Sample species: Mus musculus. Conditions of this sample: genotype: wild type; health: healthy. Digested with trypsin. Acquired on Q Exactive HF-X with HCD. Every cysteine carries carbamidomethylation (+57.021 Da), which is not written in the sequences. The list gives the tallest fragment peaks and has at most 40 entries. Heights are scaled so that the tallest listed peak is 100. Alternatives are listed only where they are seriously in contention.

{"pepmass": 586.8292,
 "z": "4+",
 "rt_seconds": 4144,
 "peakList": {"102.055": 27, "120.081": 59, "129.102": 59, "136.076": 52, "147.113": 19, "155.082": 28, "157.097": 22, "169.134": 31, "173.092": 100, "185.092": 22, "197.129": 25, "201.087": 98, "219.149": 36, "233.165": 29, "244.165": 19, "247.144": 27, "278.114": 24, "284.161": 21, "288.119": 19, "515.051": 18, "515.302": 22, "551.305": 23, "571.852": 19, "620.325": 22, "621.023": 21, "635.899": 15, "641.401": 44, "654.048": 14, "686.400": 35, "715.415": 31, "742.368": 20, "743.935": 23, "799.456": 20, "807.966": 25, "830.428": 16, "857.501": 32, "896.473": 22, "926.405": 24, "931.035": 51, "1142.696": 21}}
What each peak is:
147.113 y1 +K
244.165 y4++ +QIV
641.401 y6 +PG
1142.696 y10
571.852 y10++
635.899 y11++ +K
743.935 y13++ +TD
807.966 y14++ +Q
857.501 y15++ +V
931.035 y16++ +F
621.023 y16+++
654.048 y17+++ +V
686.400 y18+++ +P
515.051 y18++++
715.415 y19+++ +S
201.087 b2 +AE
288.119 b3 +S
129.102 y1-H2O
799.456 y14-NH3++
173.092 a2
155.082 int PG
157.097 int SP-CO
169.134 int PV-CO
185.092 int SP
197.129 int PV
219.149 int VF-CO
247.144 int VF
284.161 int SPV
102.055 E immonium
120.081 F immonium
136.076 Y immonium
515.302 y18++++ M+1
Best match: AESPVFVQTDKPIYKPGQIVK
Match probability: 99%
Calculated monoisotopic mass: 2343.2838 Da | Explained intensity: 85% | Bonds covered: 12 of 20 | Observed mass: 2343.288 Da